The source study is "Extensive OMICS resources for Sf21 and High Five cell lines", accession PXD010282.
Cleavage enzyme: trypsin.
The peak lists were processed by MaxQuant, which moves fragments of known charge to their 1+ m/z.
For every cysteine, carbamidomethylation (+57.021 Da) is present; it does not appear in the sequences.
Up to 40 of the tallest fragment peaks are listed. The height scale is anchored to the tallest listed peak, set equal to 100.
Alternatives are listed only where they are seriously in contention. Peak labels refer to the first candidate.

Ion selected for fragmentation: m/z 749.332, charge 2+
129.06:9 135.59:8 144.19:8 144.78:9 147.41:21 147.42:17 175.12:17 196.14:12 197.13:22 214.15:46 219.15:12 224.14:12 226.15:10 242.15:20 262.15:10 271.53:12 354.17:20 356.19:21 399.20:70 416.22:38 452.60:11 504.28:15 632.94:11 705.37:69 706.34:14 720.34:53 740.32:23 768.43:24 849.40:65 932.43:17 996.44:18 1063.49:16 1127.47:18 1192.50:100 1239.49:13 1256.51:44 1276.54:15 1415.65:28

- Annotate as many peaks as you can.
  y1	175.12
a2	214.15
b2-H2O	224.14
b2	242.15
y2	262.15
b3-NH3	354.17
y4	504.28
y6	720.34
parent-H2O 2+	740.32
y7	849.40
y8-CH4SO	932.43
y8	996.44
y9	1127.47
y10-NH3	1239.49
y10	1256.51

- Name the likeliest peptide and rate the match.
  QIEMM(+15.99)ESEELSR
Estimated probability: 98%
Not ruled out: none

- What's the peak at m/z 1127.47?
  The identity of the m/z 1127.47 peak is y9: the last 9 residues (MMESEELSR), charge 1+.

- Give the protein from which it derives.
  E3 ubiquitin-protein ligase BRE1 (SFRICE_007043, A0A2H1WUB1, Spodoptera frugiperda), residues 951 to 962; it is shared, with other genes numbering 2.

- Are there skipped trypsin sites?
  No site was missed.

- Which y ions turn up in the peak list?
  y1, y2, y4, y6, y7, y8, y9 and y10.